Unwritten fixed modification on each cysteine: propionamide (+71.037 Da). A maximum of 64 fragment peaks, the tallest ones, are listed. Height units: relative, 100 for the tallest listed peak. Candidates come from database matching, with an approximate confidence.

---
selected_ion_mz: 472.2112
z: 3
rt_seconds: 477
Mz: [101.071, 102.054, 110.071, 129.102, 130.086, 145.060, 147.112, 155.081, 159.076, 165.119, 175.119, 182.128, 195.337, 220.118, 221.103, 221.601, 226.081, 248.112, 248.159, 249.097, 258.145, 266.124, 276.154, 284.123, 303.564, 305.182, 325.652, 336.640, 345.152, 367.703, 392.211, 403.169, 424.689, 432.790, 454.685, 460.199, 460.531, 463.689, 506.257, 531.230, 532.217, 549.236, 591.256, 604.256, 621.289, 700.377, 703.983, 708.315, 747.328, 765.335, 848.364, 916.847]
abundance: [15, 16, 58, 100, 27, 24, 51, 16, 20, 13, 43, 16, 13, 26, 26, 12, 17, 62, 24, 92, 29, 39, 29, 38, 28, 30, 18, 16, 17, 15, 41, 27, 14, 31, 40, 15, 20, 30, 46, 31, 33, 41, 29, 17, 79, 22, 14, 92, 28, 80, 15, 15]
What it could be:
1. QHPGETGSDNSGTK (99%)
Formula: C55H87N19O25
Theoretical neutral mass: 1413.6120 Da
Share of listed intensity explained: 70%
Bond coverage: 10 of 13
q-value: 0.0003
Precursor neutral mass: 1413.612 Da
Identified fragments:
- 129.102: y1-H2O
- 708.315: y7
- 249.097: b2-NH3
- 765.335: y8
- 621.289: y6
- 248.112: b2-H2O
- 110.071: imm H
- 147.112: y1
- 506.257: y5
- 392.211: y4
- 549.236: b5
- 266.124: b2
- 284.123: int PGE
- 532.217: b5-NH3
- 531.230: b5-H2O
- 305.182: y3
- 747.328: y8-H2O
- 403.169: b4-NH3
- 130.086: y1-NH3
- 248.159: y2
- 145.060: int GS
- 159.076: int TG
- 325.652: b6²⁺
- 604.256: y6-NH3
- 345.152: b7-H2O²⁺
- 155.081: int PG
- 102.054: imm E
- 101.071: a1
- 848.364: y9-H2O
- 424.689: y9-H2O²⁺

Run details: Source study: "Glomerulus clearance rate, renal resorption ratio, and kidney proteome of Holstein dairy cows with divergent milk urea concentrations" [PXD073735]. The sample analysed here came from Bos taurus. Experimental condition: strain: German Holstein; material: kidney cortex and medulla; medium: total mixed ration, 15% crude protein. Proteolytic enzyme: trypsin. The mass spectrometer was Q Exactive HF.